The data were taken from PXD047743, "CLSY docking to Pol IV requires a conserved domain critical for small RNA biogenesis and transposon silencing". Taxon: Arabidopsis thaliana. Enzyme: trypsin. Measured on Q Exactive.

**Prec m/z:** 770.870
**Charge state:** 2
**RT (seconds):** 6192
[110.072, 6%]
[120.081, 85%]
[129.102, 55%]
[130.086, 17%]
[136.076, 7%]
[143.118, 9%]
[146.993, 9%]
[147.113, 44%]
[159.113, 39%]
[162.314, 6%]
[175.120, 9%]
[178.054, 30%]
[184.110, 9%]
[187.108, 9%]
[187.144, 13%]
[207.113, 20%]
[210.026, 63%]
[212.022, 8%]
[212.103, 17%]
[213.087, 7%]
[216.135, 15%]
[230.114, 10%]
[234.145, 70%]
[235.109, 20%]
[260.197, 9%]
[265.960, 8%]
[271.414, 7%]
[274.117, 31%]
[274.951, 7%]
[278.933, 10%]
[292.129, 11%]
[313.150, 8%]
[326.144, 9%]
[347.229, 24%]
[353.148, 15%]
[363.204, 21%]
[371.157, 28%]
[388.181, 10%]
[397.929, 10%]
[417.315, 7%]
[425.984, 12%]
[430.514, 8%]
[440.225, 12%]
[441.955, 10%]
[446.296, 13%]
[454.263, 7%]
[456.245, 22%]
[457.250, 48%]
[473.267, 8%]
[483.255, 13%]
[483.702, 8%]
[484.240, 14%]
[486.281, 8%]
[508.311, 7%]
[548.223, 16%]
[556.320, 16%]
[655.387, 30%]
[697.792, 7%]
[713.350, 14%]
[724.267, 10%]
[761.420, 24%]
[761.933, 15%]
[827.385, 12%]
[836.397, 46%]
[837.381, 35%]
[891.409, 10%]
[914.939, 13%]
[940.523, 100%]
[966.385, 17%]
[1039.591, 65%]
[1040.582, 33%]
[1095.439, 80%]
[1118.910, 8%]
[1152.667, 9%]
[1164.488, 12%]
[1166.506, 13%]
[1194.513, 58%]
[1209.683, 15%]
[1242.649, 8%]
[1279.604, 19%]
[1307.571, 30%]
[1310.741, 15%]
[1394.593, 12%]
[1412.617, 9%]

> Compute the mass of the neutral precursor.
First m/z − 1.00728, then × 2: 1539.725 Da.

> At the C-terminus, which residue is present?
Lysine (K)

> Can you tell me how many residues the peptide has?
Length: 12 residues.

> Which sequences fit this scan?
  DRC(+57.02)EYLEEVLSK 99%

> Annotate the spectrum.
147.113,y1
234.145,y2
347.229,y3
446.296,y4
713.350,y11++
724.267,b5
966.385,b7
483.702,b7++
1095.439,b8
548.223,b8++
1194.513,b9
1307.571,b10
129.102,y1-H2O
130.086,y1-NH3
216.135,y2-H2O
1166.506,a9
1279.604,a10
136.076,imm. Y
Likely interfering peptide: QTTGIVGLDVVPNAR (2+), giving y1 175.120, b2 230.114, b4 388.181, y4 457.250, y5 556.320, y6 655.387, y9 940.523, y10 1039.591, y11 1152.667, y13 1310.741